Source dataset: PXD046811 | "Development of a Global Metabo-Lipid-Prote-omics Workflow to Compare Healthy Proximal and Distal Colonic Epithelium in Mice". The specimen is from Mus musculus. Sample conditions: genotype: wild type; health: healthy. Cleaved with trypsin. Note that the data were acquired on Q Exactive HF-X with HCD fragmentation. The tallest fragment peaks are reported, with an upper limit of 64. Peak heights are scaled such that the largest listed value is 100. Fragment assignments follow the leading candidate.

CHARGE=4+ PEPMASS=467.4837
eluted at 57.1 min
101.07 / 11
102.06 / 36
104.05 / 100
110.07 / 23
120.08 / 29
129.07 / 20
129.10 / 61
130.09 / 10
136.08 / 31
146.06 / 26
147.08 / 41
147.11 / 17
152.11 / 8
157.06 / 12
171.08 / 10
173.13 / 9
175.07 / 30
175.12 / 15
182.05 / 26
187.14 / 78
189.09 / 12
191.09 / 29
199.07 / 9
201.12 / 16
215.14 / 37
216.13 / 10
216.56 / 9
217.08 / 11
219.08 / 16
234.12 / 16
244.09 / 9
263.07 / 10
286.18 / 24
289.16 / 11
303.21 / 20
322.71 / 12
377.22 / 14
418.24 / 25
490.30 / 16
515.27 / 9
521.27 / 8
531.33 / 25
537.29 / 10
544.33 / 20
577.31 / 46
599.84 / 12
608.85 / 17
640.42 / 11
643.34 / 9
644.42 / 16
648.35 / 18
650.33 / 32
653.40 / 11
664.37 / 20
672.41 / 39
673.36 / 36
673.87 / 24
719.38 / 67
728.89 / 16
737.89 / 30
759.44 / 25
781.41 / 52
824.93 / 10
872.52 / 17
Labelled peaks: 147.11 is y(1); 303.21 is y(2); 152.11 is y(2)++; 418.24 is y(3); 531.33 is y(4); 644.42 is y(5); 322.71 is y(5)++; 759.44 is y(6); 872.52 is y(7); 544.33 is y(9)++; 608.85 is y(10)++; 737.89 is y(12)++; 781.41 is y(13)++; 521.27 is y(13)+++; 824.93 is y(14)++; 219.08 is b(2); 129.10 is y(1)-H2O; 130.09 is y(1)-NH3; 599.84 is y(10)-H2O++; 664.37 is y(11)-H2O++; 728.89 is y(12)-H2O++; 191.09 is a(2); 102.06 is imm(E); 104.05 is imm(M)
Best hit: MSSSEEESKIDLLDRK - secure, 99%
Formula: C76H131N21O31S | Calculated monoisotopic mass: 1865.9041 Da | Explained intensity: 41% | Backbone bonds with an ion: 12 of 15 | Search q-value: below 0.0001 | From protein: Tyrosine--tRNA ligase, cytoplasmic (Yars1, Q91WQ3) | Protein positions: 223-238 | Species: Mus musculus | Residues whose order the peaks leave open: M1-S2, S8-K9